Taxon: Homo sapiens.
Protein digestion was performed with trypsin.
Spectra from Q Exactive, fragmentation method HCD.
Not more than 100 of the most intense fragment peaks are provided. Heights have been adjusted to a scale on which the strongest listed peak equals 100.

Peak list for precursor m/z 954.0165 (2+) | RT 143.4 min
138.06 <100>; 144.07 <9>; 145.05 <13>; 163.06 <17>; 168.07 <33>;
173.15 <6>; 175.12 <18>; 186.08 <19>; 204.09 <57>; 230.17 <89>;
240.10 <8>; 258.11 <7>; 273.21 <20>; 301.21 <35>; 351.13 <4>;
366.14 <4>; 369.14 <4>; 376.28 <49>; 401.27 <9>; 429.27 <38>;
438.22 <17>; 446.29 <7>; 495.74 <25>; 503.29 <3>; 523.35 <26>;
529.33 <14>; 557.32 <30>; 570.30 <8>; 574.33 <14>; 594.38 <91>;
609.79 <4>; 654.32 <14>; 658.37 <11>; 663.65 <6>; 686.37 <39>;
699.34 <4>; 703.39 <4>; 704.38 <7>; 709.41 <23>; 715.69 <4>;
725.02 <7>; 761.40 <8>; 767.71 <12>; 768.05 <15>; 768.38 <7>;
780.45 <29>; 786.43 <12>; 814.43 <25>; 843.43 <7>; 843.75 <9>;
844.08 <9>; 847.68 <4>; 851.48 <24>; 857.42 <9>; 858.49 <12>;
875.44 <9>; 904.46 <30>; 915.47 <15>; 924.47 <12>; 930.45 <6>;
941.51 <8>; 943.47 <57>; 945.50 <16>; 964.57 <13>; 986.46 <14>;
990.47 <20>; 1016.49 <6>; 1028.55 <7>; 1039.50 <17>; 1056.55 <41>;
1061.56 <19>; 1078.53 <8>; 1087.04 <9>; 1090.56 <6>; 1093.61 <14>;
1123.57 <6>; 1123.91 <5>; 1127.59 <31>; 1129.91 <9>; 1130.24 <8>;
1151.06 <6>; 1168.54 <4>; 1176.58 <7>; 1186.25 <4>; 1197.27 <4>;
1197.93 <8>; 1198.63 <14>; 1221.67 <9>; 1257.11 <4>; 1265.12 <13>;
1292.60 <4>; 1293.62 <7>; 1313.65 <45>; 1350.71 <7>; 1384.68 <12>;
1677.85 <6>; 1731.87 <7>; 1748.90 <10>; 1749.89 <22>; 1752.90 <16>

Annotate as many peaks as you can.
tag ion 230.17; int QE-18 240.10; int QE 258.11; a1 273.21; b1 301.21; y1 376.28; a2 401.27; b2 429.27; y2 523.35; a3 529.33; b3 557.32; y3 594.38; a4 658.37; b4 686.37; y4 709.41; y5 780.45; a5 786.43; b5 814.43; y6 851.48; a6 915.47; b6 943.47; p-17^2 945.50; y7 964.57; a7 1028.55; b7 1056.55; y8 1093.61; b8 1127.59; b9 1198.63; y9 1221.67; b10 1313.65; y10 1350.71; b11 1384.68

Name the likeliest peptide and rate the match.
{"[+229.1629]-AQQEQELAADAFK[+229.1629]": 0.99}